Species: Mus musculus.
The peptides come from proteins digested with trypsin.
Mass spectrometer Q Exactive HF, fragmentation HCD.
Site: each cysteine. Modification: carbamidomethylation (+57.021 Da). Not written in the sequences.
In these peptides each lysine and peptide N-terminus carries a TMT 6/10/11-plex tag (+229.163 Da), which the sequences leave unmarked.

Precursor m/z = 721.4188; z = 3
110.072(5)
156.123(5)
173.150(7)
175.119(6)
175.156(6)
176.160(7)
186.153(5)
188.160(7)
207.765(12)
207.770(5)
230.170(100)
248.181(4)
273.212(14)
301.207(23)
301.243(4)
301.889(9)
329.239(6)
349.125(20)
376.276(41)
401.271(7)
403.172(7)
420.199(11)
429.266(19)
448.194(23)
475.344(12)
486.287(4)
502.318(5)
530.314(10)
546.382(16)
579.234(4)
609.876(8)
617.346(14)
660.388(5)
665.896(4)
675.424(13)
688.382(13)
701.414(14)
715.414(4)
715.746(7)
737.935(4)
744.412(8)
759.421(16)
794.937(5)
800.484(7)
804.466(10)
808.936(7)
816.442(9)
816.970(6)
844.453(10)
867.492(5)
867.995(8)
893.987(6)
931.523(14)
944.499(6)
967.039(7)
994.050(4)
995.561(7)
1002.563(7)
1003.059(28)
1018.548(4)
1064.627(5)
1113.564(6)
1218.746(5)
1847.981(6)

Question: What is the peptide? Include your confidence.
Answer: AQTSAAGQGKEEAVK (prob. 99%)

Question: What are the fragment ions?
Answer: 376.276 y1; 475.344 y2; 546.382 y3; 675.424 y4; 804.466 y5; 1218.746 y7; 609.876 y7(2+); 737.935 y10(2+); 816.970 y12(2+); 867.492 y13(2+); 931.523 y14(2+); 301.207 b1; 429.266 b2; 530.314 b3; 617.346 b4; 688.382 b5; 759.421 b6; 816.442 b7; 944.499 b8; 744.412 b11(2+); 808.936 b12(2+); 844.453 b13(2+); 893.987 b14(2+); 273.212 a1; 401.271 a2; 502.318 a3; 660.388 a5; 715.414 parent-H2O(3+); 715.746 parent-NH3(3+); 230.170 intact tag; 867.995 y13(2+) isotope

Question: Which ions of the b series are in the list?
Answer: b1, b2, b3, b4, b5, b6, b7, b8, b11, b12, b13 and b14.

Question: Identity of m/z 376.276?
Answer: m/z: 376.276 | Ion: y1 | Description: the last residue (K), charge 1+

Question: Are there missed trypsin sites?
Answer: After K10; 1 in total.

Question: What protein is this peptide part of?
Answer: Myosin-14 (Myh14, Q6URW6), residues 1652 to 1666.